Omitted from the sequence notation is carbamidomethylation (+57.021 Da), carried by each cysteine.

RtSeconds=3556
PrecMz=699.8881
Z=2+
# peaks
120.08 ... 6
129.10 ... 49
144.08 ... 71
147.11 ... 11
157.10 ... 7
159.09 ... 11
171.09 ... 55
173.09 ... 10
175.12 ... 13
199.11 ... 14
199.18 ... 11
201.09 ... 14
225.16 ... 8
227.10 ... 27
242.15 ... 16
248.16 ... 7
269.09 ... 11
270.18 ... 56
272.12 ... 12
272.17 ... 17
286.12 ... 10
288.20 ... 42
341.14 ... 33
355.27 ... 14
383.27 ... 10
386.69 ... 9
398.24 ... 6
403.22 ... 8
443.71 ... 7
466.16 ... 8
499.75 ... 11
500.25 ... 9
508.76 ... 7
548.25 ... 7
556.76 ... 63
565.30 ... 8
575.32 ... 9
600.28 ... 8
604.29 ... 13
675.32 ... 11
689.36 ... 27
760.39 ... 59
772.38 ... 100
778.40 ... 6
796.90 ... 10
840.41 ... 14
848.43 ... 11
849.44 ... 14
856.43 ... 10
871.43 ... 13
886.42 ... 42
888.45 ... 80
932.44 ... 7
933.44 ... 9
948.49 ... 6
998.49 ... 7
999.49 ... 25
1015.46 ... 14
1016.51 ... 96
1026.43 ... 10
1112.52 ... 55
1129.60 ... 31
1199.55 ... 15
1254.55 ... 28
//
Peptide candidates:
#1 VGIIQQANTADLR [almost certain]
Modifications: none
Elemental formula: C59H103N19O20
Theoretical neutral mass: 1397.7627 Da
Cleavages seen: 9 of 12
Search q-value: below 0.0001
Precursor neutral mass: 1397.762 Da
Order taken from the database: V1-G2, T9-D11
Peak labels: 129.10 a2 | 157.10 b2 | 175.12 y1 | 270.18 b3 | 288.20 y2 | 355.27 a4 | 383.27 b4 | 499.75 y9-H2O^2 | 500.25 y9-NH3^2 | 508.76 y9^2 | 565.30 y10^2 | 575.32 y5 | 689.36 y6 | 760.39 y7 | 871.43 y8-NH3 | 888.45 y8 | 999.49 y9-NH3 | 1016.51 y9 | 1129.60 y10

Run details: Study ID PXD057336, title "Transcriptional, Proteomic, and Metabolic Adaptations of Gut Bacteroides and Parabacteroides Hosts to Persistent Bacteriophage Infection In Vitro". Proteins were cut into peptides with trypsin. Spectra were acquired by HCD fragmentation; the instrument was Orbitrap Exploris 480.